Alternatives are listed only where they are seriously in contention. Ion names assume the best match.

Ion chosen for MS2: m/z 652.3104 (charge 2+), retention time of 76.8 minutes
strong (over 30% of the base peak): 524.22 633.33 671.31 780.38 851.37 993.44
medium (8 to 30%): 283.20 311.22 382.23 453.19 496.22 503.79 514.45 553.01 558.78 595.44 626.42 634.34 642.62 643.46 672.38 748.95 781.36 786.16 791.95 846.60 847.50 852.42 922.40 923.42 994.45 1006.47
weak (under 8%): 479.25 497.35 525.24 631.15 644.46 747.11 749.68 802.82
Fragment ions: y(6) (633.33), y(7) +F (780.38), y(8) +A (851.37), y(9) +A (922.40), y(10) +A (993.44), b(2) +YF (311.22), b(3) +A (382.23), b(4) +A (453.19), b(5) +A (524.22), b(6) +F (671.31), a(2) (283.20), a(5) (496.22), parent-H2O^2 (643.46), b(5)+i (525.24), y(6)+i (634.34), b(6)+i (672.38), y(7)+i (781.36), y(8)+i (852.42), y(9)+i (923.42), y(10)+i (994.45)
Plausible peptides:
#1 YFAAAFPSAC[Propionamide]GK | 0.35
Observed mass: 1302.606 Da

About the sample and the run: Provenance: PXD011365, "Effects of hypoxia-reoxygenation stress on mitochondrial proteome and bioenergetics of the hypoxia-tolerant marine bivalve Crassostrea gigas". The sample was sourced from Magallana gigas. Sample conditions: material: gill mitochondria; extract: phosphoprotein-enriched mitochondrial proteins. The protease used was trypsin. Tandem mass spectra were obtained by CID. Fragments were measured at unit resolution, so match them within 0.5 m/z.